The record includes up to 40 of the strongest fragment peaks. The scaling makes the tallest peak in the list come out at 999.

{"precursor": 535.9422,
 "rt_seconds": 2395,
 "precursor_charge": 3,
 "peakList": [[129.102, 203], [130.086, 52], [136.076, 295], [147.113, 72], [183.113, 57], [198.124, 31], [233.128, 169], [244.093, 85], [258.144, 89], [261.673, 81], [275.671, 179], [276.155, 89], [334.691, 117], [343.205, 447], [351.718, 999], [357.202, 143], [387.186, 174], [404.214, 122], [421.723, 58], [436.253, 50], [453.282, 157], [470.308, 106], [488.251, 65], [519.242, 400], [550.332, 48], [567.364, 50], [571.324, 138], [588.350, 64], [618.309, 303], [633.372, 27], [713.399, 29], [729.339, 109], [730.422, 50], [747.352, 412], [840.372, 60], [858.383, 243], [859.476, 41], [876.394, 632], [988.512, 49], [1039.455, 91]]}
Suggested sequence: KKVNPYEEVDQEK (near certain)
Modified residues: none
Elemental formula: C70H112N18O25
Bonds covered: 10 of 12
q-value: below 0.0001
Taxon: Homo sapiens
Residues whose order the peaks leave open: V3-N4
Peak assignments: y1 147.113; y2 276.155; y3 404.214; y4 519.242; y5 618.309; y6 747.352; y7 876.394; y8 1039.455; b2++ 129.102; b4 470.308; b5 567.364; b6 730.422; b8 988.512; y1-NH3 130.086; y2-H2O 258.144; y3-NH3 387.186; y6-H2O 729.339; y7-H2O 858.383; b4-NH3 453.282; b5-NH3 550.332; b5-NH3++ 275.671; b6-NH3 713.399; b6-NH3++ 357.202; b7-NH3++ 421.723; int. DQ 244.093; immonium Y 136.076

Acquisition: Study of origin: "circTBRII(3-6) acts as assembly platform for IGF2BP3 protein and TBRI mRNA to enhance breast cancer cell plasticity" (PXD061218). Sample origin: Homo sapiens. Experimental condition: strain: MDA-MB-231; material: cell lysate; extract: RNA pull-down with biotinylated antisense probe, on-bead tryptic digest. The digesting enzyme was trypsin. How were the spectra acquired? On Orbitrap Exploris 480, using HCD.